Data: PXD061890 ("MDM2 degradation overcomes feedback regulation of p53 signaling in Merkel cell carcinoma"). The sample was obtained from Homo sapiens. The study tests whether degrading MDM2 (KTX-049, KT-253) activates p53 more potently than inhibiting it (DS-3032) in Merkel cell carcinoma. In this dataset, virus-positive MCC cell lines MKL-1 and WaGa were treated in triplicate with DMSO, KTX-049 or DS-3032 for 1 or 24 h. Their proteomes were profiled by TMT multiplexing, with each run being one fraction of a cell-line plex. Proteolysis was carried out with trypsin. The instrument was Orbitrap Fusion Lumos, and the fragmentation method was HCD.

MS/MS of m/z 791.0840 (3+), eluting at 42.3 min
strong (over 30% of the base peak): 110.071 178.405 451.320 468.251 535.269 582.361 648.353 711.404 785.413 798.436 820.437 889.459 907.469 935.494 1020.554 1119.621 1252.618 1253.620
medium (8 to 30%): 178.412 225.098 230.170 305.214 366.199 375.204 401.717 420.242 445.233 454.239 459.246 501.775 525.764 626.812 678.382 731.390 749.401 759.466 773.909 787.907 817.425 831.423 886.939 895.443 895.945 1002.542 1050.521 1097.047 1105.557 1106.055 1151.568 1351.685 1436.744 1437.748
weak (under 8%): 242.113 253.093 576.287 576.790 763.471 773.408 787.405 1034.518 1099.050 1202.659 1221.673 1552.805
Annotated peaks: [(451.32, "y1"), (582.36, "y2"), (711.40, "y3"), (798.44, "y4"), (935.49, "y5"), (468.25, "y5^2+"), (1050.52, "y6"), (525.76, "y6^2+"), (1151.57, "y7"), (576.29, "y7^2+"), (1252.62, "y8"), (626.81, "y8^2+"), (1351.69, "y9"), (420.24, "b1"), (535.27, "b2"), (648.35, "b3"), (749.40, "b4"), (820.44, "b5"), (907.47, "b6"), (1020.55, "b7"), (1119.62, "b8"), (1436.74, "b11"), (787.41, "b12^2+"), (895.44, "b14^2+"), (459.25, "y5-18^2+"), (731.39, "b4-18"), (889.46, "b6-18"), (1002.54, "b7-18"), (1202.66, "b9-18"), (785.41, "parent-17^3+"), (225.10, "int. HS"), (253.09, "int. DH"), (110.07, "imm(H)"), (305.21, "tag ion"), (576.79, "y7^2+ isotope"), (787.91, "b12^2+ isotope"), (895.95, "b14^2+ isotope"), (1253.62, "y8 isotope"), (1437.75, "b11 isotope")]
Putative peptide: [TMTpro]-DDITASLVTTDHSEMK[TMTpro] [near certain]
Formula: C88[13C]14H169N21[15N]4O36S | Calculated monoisotopic mass: 2370.2234 Da | Error: +2.9 ppm | Source protein: Tyrosine-protein phosphatase non-receptor type 23 (PTPN23, Q9H3S7) | Protein's organism: Homo sapiens | Order taken from the database: none